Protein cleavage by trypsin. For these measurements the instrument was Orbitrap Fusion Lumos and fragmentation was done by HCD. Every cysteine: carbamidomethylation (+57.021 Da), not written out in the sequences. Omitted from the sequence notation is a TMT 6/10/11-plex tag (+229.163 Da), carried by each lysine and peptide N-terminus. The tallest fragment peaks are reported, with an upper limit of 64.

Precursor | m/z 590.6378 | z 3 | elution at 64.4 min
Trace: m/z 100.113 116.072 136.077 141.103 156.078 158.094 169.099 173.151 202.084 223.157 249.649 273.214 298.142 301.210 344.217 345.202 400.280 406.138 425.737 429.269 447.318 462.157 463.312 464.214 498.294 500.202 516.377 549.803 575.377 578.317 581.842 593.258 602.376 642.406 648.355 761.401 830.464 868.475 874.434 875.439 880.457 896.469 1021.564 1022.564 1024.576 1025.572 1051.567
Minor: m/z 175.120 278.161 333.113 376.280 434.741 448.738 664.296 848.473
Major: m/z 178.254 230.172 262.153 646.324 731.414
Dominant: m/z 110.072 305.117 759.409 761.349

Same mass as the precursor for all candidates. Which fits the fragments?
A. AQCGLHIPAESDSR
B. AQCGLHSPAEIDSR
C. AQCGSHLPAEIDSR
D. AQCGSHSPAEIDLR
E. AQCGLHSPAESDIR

Choice A (AQCGLHIPAESDSR).

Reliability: 99%
Peak assignments: 175.120 = y1+ +R, 262.153 = y2+ +S, 464.214 = y4+ +SD, 593.258 = y5+ +E, 664.296 = y6+ +A, 761.349 = y7+ +P, 874.434 = y8+ +I, 301.210 = b1+ +A, 429.269 = b2+ +Q, 646.324 = b4+ +CG, 759.409 = b5+ +L, 896.469 = b6+ +H, 448.738 = b6++, 158.094 = y1-NH3+, 273.214 = a1+, 731.414 = a5+, 868.475 = a6+, 141.103 = internal-PA-CO, 169.099 = internal-PA, 298.142 = internal-PAE, 500.202 = internal-PAESD, 110.072 = imm(H), 230.172 = cleaved tag, 875.439 = y8+ isotope